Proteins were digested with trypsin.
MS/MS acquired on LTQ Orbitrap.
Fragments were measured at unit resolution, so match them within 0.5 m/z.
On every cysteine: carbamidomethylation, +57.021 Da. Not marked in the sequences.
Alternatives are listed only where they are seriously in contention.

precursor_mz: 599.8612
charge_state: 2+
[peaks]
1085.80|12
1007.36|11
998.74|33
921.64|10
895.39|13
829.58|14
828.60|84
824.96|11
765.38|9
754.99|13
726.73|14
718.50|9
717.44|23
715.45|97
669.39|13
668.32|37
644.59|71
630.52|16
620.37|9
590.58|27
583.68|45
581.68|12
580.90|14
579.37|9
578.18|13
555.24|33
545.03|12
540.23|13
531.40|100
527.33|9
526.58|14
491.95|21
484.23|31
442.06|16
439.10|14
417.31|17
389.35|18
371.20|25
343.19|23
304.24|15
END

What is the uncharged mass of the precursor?
1197.708 Da = 2 × (m/z − 1.00728).

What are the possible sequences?
ISGLLAINLER - high, 99%

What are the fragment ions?
m/z 304.24: y2+
m/z 417.31: y3+
m/z 531.40: y4+
m/z 644.59: y5+
m/z 715.45: y6+
m/z 828.60: y7+
m/z 998.74: y9+
m/z 1085.80: y10+
m/z 371.20: b4+
m/z 484.23: b5+
m/z 555.24: b6+
m/z 668.32: b7+
m/z 765.38: b8-NH3+
m/z 343.19: a4+
m/z 669.39: b7+ iso1
m/z 829.58: y7+ iso1

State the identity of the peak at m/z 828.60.
Assignment for m/z 828.60: y7+, i.e. the last 7 residues (LAINLER), charge 1+.

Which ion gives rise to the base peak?
m/z 531.40 is due to y4+, that is, the last 4 residues (NLER), charge 1+.

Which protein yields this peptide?
SNF2 domain/helicase domain-containing protein-like (OJ1399_H05.29, B9F229), residues 689 to 699; the same sequence is also encoded elsewhere (other genes: 1).